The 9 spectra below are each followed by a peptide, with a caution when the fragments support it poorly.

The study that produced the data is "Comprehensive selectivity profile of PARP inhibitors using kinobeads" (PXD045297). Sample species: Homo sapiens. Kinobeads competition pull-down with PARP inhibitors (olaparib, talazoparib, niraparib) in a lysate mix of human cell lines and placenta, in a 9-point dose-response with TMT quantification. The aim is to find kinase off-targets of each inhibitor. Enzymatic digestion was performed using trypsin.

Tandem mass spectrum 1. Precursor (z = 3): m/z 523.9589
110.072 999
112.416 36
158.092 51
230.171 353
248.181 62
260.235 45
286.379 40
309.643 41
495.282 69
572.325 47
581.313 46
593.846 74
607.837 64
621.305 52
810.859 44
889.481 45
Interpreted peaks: 581.31 = y6; 495.28 = b5++; 572.33 = b7++ +PG; 607.84 = b8++ +A; 110.07 = immonium H; 230.17 = whole tag
Hits:
1. (+229.16)-EESGK(+229.16)PGAHVT, probability 35%

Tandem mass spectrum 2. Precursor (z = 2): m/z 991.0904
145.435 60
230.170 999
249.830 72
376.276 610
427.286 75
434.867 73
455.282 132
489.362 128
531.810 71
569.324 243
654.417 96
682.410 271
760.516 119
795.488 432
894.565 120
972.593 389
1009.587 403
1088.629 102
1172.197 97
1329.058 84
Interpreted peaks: 376.28 = y1 +K(+229.16); 489.36 = y2 +L; 760.52 = y5 +TAV; 972.59 = y7 +PD; 455.28 = b2 +(+229.16)-PQ; 569.32 = b3 +N; 682.41 = b4 +L; 795.49 = b5 +L; 894.57 = b6 +V; 1009.59 = b7 +D; 1088.63 = b8-H2O; 427.29 = a2; 654.42 = a4; 230.17 = whole tag
Hits:
1. (+229.16)-PQNLLVDPDTAVLK(+229.16), probability 99%
Species: Homo sapiens

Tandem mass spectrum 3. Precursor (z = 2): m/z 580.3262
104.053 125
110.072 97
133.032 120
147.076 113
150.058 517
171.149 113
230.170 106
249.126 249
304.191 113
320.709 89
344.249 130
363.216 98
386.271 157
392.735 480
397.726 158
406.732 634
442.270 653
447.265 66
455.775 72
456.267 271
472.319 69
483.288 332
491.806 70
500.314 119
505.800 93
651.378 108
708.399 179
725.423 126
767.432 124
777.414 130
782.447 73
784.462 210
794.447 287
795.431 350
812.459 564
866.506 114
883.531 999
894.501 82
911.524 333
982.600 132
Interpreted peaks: 150.06 = y1 +M; 249.13 = y2 +V; 386.27 = b1 +(+229.16)-R; 500.31 = b2 +N; 725.42 = b5 +PAG; 363.22 = b5++; 812.46 = b6 +S; 406.73 = b6++; 911.52 = b7 +V; 456.27 = b7++; 505.80 = b8++ +V; 483.29 = b2-NH3; 651.38 = b4-NH3; 708.40 = b5-NH3; 794.45 = b6-H2O; 795.43 = b6-NH3; 397.73 = b6-H2O++; 894.50 = b7-NH3; 447.27 = b7-H2O++; 472.32 = a2; 784.46 = a6; 883.53 = a7; 104.05 = immonium M; 230.17 = whole tag
Hits:
1. (+229.16)-RNPAGSVVM, probability 99%
Species: Homo sapiens
Cleavage: one end was not made by the enzyme

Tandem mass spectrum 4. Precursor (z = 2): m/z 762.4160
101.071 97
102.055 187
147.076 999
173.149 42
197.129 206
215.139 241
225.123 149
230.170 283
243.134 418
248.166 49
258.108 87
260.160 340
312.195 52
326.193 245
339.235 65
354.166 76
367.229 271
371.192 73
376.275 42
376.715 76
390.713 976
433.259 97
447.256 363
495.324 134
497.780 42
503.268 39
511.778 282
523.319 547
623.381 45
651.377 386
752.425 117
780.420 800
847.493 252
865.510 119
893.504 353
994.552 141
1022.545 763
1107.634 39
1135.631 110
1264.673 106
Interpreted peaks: 147.08 = y1 +Q; 260.16 = y2 +L; 367.23 = b1 +(+229.16)-H; 523.32 = b3 +GV; 651.38 = b4 +Q; 780.42 = b5 +E; 390.71 = b5++; 893.50 = b6 +L; 447.26 = b6++; 1022.55 = b7 +E; 511.78 = b7++; 1135.63 = b8 +I; 1264.67 = b9 +E; 243.13 = y2-NH3; 371.19 = y3-H2O; 503.27 = b7-NH3++; 339.24 = a1; 495.32 = a3; 623.38 = a4; 752.43 = a5; 865.51 = a6; 994.55 = a7; 1107.63 = a8; 258.11 = internal QE; 101.07 = immonium Q; 102.06 = immonium E; 230.17 = whole tag
Hits:
1. (+229.16)-HGVQELEIELQ, probability 99%
Species: Homo sapiens
Cleavage: one end was not made by the enzyme

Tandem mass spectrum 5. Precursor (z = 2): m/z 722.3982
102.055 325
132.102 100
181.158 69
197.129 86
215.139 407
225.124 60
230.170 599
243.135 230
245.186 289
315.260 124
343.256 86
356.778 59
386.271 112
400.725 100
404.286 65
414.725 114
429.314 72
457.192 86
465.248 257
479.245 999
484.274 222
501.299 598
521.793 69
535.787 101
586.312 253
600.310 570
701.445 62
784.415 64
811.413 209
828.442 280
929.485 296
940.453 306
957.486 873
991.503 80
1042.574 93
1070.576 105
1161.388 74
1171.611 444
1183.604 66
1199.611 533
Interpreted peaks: 132.10 = y1 +L; 245.19 = y2 +I; 386.27 = b1 +(+229.16)-R; 501.30 = b2 +D; 828.44 = b5 +PTE; 414.73 = b5++; 957.49 = b6 +E; 479.25 = b6++; 1070.58 = b7 +I; 535.79 = b7++; 1199.61 = b8 +E; 600.31 = b8++; 484.27 = b2-NH3; 811.41 = b5-NH3; 940.45 = b6-NH3; 929.49 = a6; 1042.57 = a7; 1171.61 = a8; 215.14 = internal EI-CO; 225.12 = internal EI-H2O; 243.14 = internal EI; 457.19 = internal PTEE; 102.06 = immonium E; 230.17 = whole tag
Hits:
1. (+229.16)-RDPTEEIEIL, probability 99%
Species: Homo sapiens
Cleavage: one end was not made by the enzyme

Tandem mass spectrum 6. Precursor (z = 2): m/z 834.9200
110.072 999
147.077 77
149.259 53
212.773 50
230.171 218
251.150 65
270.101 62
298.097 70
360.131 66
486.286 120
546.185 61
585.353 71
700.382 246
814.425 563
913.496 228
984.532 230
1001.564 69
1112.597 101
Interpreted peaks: 147.08 = y1 +Q; 486.29 = b2 +(+229.16)-QQ; 585.35 = b3 +V; 700.38 = b4 +D; 814.43 = b5 +N; 913.50 = b6 +V; 984.53 = b7 +A; 1112.60 = b8 +Q; 251.15 = internal HI; 270.10 = internal C(+57.02)H-CO; 298.10 = internal C(+57.02)H; 360.13 = internal AQC(+57.02); 110.07 = immonium H; 230.17 = whole tag
Hits:
1. (+229.16)-QQVDNVAQC(+57.02)HIQ, probability 99%
Species: Homo sapiens
Cleavage: one end was not made by the enzyme

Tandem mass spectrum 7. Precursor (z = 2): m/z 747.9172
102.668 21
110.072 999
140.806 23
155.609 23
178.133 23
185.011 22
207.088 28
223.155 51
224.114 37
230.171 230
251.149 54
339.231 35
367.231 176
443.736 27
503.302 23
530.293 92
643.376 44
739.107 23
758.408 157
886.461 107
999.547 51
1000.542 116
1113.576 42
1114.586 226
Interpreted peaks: 367.23 = b1 +(+229.16)-H; 530.29 = b2 +Y; 643.38 = b3 +L; 758.41 = b4 +D; 886.46 = b5 +Q; 443.74 = b5++; 999.55 = b6 +L; 1113.58 = b7 +N; 339.23 = a1; 223.16 = internal HI-CO; 251.15 = internal HI; 110.07 = immonium H; 230.17 = whole tag
Hits:
1. (+229.16)-HYLDQLNHIL, probability 99%
Cleavage: one end was not made by the enzyme

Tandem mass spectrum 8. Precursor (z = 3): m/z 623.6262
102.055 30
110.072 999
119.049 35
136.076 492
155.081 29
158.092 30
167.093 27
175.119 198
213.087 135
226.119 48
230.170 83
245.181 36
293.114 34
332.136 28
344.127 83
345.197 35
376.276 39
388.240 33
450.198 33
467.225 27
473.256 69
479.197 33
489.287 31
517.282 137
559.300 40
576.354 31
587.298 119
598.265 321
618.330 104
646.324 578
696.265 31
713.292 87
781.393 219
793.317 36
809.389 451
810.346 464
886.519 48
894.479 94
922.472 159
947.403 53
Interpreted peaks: 175.12 = y1 +R; 467.23 = y3 +YE; 598.27 = y4 +M; 713.29 = y5 +D; 810.35 = y6 +P; 947.40 = y7 +H; 388.24 = b2 +(+229.16)-GT; 517.28 = b3 +E; 646.32 = b4 +E; 809.39 = b5 +Y; 922.47 = b6 +L; 158.09 = y1-NH3; 450.20 = y3-NH3; 696.27 = y5-NH3; 793.32 = y6-NH3; 489.29 = a3; 618.33 = a4; 781.39 = a5; 894.48 = a6; 213.09 = internal PD; 293.11 = internal EY; 344.13 = internal PDM; 102.06 = immonium E; 110.07 = immonium H; 136.08 = immonium Y; 230.17 = whole tag
Hits:
1. (+229.16)-GTEEYLHPDMYER, probability 99%
Cleavage: one end was not made by the enzyme

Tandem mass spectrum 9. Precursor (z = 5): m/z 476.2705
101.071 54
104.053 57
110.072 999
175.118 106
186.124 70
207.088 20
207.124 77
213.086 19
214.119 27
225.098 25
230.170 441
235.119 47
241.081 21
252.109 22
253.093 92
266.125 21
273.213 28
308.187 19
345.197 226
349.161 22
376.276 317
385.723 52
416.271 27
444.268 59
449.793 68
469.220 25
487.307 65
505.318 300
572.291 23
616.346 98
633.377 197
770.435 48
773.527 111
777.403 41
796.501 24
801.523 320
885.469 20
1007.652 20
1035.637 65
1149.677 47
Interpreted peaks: 376.28 = y1 +K(+229.16); 505.32 = y2 +Q(+0.98); 633.38 = y3 +Q; 770.44 = y4 +H; 385.72 = y4++; 885.47 = y5 +D; 345.20 = b1 +(+229.16)-D; 444.27 = b2 +V; 801.52 = b3 +K(+229.16); 449.79 = b4++ +P; 1035.64 = b5 +H; 1149.68 = b6 +N; 487.31 = y2-H2O; 616.35 = y3-NH3; 416.27 = a2; 773.53 = a3; 186.12 = internal NV-CO; 207.12 = internal PH-CO; 214.12 = internal NV; 225.10 = internal DH-CO; 235.12 = internal PH; 252.11 = internal HN; 253.09 = internal DH; 266.13 = internal HQ; 349.16 = internal PHN; 101.07 = immonium Q; 104.05 = immonium M; 110.07 = immonium H; 230.17 = whole tag
Hits:
1. (+229.16)-DVK(+229.16)PHNVMIDHQQ(+0.98)K(+229.16), probability 99%
Species: Homo sapiens